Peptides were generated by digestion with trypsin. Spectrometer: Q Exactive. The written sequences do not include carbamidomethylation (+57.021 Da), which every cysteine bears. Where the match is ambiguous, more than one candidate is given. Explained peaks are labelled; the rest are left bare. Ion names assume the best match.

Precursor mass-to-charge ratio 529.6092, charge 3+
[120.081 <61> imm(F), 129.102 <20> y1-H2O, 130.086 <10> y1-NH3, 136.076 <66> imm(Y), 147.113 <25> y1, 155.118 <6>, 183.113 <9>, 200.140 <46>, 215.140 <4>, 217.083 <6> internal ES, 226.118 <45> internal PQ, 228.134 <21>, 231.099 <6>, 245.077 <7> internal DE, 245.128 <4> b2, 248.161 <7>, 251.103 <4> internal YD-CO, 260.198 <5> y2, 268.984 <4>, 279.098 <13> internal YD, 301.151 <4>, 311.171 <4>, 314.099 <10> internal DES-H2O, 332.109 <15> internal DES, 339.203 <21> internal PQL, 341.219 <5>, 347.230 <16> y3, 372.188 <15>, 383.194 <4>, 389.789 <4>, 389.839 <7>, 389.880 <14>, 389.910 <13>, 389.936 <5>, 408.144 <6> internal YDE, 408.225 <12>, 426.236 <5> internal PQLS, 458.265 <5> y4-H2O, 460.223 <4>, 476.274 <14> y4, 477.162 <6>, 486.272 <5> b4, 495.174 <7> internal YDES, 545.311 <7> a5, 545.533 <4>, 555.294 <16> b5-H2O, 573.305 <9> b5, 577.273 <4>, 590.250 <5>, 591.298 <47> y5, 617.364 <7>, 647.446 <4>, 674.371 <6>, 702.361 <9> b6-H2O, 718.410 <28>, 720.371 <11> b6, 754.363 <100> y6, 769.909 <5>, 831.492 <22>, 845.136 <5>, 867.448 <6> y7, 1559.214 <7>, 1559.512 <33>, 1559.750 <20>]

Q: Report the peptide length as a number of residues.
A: Residues: 13.

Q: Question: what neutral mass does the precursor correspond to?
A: Computed: 1585.806 Da. Method: (m/z − 1.00728) × 3.

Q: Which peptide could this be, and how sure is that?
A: FPQLSFIYDESIK [secure, 99%]

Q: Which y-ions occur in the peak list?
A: y1, y2, y3, y4, y5, y6 and y7.